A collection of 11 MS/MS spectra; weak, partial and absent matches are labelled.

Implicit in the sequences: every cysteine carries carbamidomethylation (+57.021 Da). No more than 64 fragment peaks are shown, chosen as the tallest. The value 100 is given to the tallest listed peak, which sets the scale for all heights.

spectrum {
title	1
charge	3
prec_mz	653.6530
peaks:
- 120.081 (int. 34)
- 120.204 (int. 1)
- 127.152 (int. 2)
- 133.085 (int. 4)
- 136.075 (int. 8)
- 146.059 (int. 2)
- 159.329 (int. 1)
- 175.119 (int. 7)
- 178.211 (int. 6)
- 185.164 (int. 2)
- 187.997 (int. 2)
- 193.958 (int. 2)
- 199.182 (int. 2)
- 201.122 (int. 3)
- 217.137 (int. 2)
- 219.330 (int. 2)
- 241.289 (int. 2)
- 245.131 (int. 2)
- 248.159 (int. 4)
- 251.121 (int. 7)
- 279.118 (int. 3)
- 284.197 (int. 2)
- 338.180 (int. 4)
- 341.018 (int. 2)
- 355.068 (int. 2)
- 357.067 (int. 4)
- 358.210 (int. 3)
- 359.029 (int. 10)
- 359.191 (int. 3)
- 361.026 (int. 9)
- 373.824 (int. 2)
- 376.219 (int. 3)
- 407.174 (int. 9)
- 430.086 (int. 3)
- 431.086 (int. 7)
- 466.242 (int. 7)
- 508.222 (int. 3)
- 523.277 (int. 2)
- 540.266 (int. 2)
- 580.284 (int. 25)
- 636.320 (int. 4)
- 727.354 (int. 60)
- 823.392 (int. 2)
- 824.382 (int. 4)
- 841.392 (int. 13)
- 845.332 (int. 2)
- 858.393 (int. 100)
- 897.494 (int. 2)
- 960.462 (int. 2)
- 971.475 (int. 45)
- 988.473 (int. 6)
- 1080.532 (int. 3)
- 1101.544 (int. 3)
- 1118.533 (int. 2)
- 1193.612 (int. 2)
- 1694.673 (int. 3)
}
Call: IGVN(+0.98)GIDNGFIMFNQYR, leaning; alternatively IGVNGIDN(+0.98)GFIMFNQYR, doubtful
The fragments leave the site open.
Observed mass: 1957.937 Da
Fragment assignments under the best match: 120.08: Imm-F; 136.08: Imm-Y; 175.12: y1; 217.14: IM-CO internal; 245.13: IM internal; 251.12: MF-CO internal; 279.12: MF internal; 338.18: y2; 466.24: y3; 580.28: y4; 727.35: y5; 823.39: b9-H2O; 824.38: b9-NH3; 841.39: b9; 858.39: y6; 971.48: y7; 988.47: b10; 1101.54: b11; 1118.53: y8

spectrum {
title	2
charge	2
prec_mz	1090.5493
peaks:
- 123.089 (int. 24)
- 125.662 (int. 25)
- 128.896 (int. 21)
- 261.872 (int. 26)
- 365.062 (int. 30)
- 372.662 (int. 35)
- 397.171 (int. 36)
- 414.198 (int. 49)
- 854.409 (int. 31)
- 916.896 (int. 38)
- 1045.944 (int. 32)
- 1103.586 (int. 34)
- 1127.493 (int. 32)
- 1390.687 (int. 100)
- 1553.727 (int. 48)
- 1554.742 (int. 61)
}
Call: LGNELVYSAEGANNDTASIIK as its M+1 isotope, tentative
Observed mass: 2179.084 Da (M+1 peak)
Fragment assignments: 397.17: b4-NH3; 414.20: b4; 1103.59: y11; 1390.69: y14; 1553.73: y15; 1554.74: y15 isotope

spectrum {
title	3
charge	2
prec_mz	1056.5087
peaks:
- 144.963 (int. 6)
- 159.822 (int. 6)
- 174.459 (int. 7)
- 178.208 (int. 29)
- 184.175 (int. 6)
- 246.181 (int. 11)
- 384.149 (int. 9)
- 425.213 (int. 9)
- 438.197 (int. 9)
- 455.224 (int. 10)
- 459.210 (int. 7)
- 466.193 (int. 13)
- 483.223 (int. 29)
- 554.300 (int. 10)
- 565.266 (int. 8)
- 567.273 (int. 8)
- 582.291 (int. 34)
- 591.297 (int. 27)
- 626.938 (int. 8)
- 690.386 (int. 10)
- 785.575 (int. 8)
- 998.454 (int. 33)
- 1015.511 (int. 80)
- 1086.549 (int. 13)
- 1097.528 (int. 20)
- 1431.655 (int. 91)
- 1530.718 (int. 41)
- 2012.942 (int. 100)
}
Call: VPN(+0.98)GNVVSEEAPNNVSEEVK, fairly confident
Observed mass: 2111.003 Da
Fragment assignments: 246.18: y2; 425.21: PNNV internal; 455.22: a5; 466.19: b5-NH3; 483.22: b5; 565.27: b6-NH3; 582.29: b6; 591.30: y5; 998.45: y19-NH3(2+); 1015.51: y9; 1086.55: y10; 1097.53: b11; 1431.66: y13; 1530.72: y14; 2012.94: y19

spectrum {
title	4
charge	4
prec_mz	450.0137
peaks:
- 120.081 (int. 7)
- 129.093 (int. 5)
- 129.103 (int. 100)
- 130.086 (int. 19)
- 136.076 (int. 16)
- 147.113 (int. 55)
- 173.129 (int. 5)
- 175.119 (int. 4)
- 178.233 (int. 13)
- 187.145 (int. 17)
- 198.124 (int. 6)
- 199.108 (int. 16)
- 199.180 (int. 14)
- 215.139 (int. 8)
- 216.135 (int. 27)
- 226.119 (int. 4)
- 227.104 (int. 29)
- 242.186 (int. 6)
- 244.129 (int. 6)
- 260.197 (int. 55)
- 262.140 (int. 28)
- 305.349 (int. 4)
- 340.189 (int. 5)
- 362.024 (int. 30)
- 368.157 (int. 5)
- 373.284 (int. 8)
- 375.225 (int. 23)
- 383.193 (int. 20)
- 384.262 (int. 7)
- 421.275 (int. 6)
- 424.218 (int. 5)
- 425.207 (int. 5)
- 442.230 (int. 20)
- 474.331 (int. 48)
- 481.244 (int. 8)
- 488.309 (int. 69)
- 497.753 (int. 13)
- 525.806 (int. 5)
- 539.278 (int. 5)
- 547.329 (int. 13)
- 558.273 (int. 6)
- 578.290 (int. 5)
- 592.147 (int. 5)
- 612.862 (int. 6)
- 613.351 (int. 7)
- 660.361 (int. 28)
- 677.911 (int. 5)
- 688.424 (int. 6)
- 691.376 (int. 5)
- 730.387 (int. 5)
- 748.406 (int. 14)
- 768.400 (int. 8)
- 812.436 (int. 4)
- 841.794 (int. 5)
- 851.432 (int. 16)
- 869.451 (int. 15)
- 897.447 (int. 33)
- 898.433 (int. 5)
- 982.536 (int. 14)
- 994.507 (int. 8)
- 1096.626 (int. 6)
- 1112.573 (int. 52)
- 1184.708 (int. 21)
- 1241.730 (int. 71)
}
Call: SKPELGNTREPLTILK as its M+1 isotope, confident
Observed mass: 1796.026 Da (M+1 peak)
Fragment assignments: 129.10: y1-H2O; 130.09: y1-NH3; 147.11: y1; 187.15: y3(2+); 198.12: b2-H2O; 199.11: b2-NH3; 216.14: b2; 242.19: y2-H2O; 260.20: y2; 340.19: PEL internal; 373.28: y3; 424.22: b4-H2O; 425.21: b4-NH3; 442.23: b4; 474.33: y4; 612.86: y11-NH3(2+); 677.91: y12(2+); 1112.57: b10; 1184.71: y10; 1241.73: y11

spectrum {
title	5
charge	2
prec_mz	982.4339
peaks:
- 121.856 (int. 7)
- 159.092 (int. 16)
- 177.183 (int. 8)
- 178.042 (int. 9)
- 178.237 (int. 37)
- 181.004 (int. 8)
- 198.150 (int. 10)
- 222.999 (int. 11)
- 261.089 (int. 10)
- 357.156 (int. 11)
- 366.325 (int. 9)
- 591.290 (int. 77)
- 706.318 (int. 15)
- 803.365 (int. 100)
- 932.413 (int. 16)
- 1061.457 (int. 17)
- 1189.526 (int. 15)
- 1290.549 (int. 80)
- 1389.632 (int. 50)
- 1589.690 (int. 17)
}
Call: TSWAEVTQEEPN(+0.98)SSNQR, fairly confident
Observed mass: 1962.853 Da
Fragment assignments: 159.09: Imm-W; 357.16: b3-H2O; 591.29: y5; 706.32: y6; 803.37: y7; 932.41: y8; 1061.46: y9; 1189.53: y10; 1290.55: y11; 1389.63: y12; 1589.69: y14

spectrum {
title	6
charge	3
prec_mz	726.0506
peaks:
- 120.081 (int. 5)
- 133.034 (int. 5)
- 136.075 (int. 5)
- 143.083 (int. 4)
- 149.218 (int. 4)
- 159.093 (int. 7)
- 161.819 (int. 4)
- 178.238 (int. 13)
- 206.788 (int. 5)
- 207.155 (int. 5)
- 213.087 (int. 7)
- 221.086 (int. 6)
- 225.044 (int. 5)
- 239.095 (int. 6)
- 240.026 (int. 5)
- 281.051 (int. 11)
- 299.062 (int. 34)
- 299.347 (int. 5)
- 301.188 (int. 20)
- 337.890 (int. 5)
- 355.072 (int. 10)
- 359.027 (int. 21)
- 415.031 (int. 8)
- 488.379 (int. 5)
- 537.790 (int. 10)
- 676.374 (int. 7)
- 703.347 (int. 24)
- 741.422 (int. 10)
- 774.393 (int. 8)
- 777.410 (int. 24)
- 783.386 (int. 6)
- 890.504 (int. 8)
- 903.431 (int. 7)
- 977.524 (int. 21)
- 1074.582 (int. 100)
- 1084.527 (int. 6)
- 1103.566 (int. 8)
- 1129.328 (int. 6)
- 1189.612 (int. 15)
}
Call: M(+15.99)LGSGVAAIAVDPSLTDTAITR as its M+1 isotope, fairly confident
Observed mass: 2175.130 Da (M+1 peak)
Fragment assignments: 143.08: AA internal; 213.09: DP internal; 537.79: y10(2+); 676.37: y6; 703.35: b8; 777.41: y7; 890.50: y8; 977.52: y9; 1074.58: y10; 1189.61: y11

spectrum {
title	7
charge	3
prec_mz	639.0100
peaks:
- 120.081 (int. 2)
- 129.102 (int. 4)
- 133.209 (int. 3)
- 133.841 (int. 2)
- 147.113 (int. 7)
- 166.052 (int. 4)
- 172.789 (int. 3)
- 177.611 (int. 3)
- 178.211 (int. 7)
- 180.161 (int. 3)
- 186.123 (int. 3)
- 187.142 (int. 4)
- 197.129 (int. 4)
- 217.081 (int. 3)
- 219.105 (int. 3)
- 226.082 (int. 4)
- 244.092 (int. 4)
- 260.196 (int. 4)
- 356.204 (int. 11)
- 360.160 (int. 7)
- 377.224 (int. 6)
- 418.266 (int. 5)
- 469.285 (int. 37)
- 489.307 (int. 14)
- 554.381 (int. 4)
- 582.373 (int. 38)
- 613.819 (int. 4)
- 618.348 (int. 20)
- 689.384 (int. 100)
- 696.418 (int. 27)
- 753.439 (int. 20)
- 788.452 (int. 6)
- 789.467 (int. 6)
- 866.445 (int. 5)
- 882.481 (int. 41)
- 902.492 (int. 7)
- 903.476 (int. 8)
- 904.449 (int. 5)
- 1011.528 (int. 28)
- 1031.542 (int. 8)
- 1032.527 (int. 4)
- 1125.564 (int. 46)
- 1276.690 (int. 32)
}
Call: RQALLNGEENVAEAASIK as its M+2 isotope, confident
Observed mass: 1914.008 Da (M+2 peak)
Fragment assignments: 129.10: y1-H2O; 147.11: y1; 226.08: EN-H2O internal; 244.09: EN internal; 260.20: y2; 356.20: b3; 377.22: b7(2+); 418.27: y4; 469.29: b4; 489.31: y5; 554.38: a5; 582.37: b5; 618.35: y6; 689.38: y7; 696.42: b6; 753.44: b7; 788.45: y8; 882.48: b8; 902.49: y9; 1011.53: b9; 1031.54: y10; 1125.56: b10

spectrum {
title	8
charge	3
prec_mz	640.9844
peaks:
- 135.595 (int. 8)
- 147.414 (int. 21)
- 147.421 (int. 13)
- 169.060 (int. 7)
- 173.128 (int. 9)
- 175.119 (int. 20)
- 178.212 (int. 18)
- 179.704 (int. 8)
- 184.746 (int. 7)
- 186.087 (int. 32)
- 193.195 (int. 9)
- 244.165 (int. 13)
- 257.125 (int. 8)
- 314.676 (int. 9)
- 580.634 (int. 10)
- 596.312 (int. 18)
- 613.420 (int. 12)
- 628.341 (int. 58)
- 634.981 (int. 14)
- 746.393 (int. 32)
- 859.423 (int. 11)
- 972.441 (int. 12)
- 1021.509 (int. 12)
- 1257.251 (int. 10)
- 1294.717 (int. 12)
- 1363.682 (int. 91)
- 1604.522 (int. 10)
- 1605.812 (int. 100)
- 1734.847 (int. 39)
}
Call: ANENKGDRFPYPLQDR as its M+1 isotope, fairly confident
Observed mass: 1919.931 Da (M+1 peak)
Fragment assignments: 169.06: b2-NH3; 175.12: y1; 186.09: b2; 314.68: y5(2+); 596.31: y9(2+); 628.34: y5; 634.98: prec-NH3(3+); 746.39: y12(2+); 859.42: y14-NH3(2+); 1363.68: y11; 1605.81: y13; 1734.85: y14

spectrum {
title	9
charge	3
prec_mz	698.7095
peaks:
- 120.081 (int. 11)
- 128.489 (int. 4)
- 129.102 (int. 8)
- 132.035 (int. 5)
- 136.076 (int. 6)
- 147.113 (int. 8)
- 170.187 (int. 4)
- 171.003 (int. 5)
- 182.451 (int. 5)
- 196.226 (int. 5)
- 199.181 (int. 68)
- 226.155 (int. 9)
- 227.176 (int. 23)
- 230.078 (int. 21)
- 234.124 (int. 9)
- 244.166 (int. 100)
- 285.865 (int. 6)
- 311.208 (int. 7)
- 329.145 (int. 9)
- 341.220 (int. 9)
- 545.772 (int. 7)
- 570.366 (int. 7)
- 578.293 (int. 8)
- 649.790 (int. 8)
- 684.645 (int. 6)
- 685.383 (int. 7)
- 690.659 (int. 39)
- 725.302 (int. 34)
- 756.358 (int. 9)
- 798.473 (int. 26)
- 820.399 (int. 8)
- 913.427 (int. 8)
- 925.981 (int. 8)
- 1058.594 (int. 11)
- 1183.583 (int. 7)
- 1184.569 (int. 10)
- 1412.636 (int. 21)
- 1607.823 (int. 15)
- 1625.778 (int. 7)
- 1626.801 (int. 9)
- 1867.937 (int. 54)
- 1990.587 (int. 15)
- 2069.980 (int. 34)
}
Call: LINFGGHGYSHILN(+0.98)NVLPK, leaning; alternatively LINFGGHGYSHILNN(+0.98)VLPK, doubtful
The fragments leave the site open.
Observed mass: 2093.107 Da
Fragment assignments under the best match: 120.08: Imm-F; 129.10: y1-H2O; 136.08: Imm-Y; 147.11: y1; 199.18: a2; 226.16: y2-H2O; 227.18: b2; 230.08: N(+0.98)N internal; 244.17: y2; 329.15: N(+0.98)NV internal; 341.22: b3; 570.37: y5; 685.38: y6; 798.47: y7; 925.98: b17(2+); 1183.58: b11; 1867.94: y17

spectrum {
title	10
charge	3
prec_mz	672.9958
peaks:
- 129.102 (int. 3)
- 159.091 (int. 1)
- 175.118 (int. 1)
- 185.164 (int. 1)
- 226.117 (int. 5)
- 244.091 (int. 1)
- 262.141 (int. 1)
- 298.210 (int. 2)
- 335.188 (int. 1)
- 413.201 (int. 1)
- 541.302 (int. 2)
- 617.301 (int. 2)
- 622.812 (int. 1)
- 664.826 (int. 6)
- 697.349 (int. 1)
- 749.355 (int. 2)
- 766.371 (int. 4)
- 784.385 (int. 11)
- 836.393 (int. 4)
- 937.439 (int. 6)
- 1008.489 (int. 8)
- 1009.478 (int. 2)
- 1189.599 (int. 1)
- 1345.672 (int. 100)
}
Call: N(+0.98)QKPDLSPQATSADLDTSK, leaning; alternatively NQ(+0.98)KPDLSPQATSADLDTSK, doubtful
The fragments leave the site open.
Observed mass: 2015.966 Da
Fragment assignments under the best match: 129.10: y1-H2O; 159.09: y3-H2O(2+); 226.12: b4-H2O(2+); 244.09: b2; 335.19: y3; 413.20: PDLS internal; 617.30: y12(2+); 697.35: b6; 749.36: y7; 766.37: b7-H2O; 784.39: b7; 836.39: y8; 937.44: y9; 1008.49: y10; 1009.48: b9

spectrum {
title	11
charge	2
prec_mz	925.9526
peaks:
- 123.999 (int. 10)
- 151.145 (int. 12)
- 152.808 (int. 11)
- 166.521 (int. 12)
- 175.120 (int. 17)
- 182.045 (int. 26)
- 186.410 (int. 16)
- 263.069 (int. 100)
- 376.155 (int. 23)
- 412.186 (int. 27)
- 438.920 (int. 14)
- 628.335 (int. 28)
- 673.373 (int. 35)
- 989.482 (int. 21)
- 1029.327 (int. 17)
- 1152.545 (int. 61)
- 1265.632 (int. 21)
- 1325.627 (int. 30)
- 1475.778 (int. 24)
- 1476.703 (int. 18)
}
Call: DM(+15.99)LPLIYN(+0.98)SNPGLMQK, tentative; alternatively DM(+15.99)LPLIYNSN(+0.98)PGLMQK, tentative
The fragments leave the site open.
Observed mass: 1849.891 Da
Fragment assignments under the best match: 263.07: b2; 376.16: b3; 673.37: y6; 989.48: y9; 1152.55: y10; 1265.63: y11; 1475.78: y13

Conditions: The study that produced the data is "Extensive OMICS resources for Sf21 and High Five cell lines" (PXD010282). Species listed for the study: Spodoptera frugiperda and Trichoplusia ni. Proteolytic enzyme: trypsin. Processing: isotope clusters collapsed and converted to charge 1; other peaks left as measured.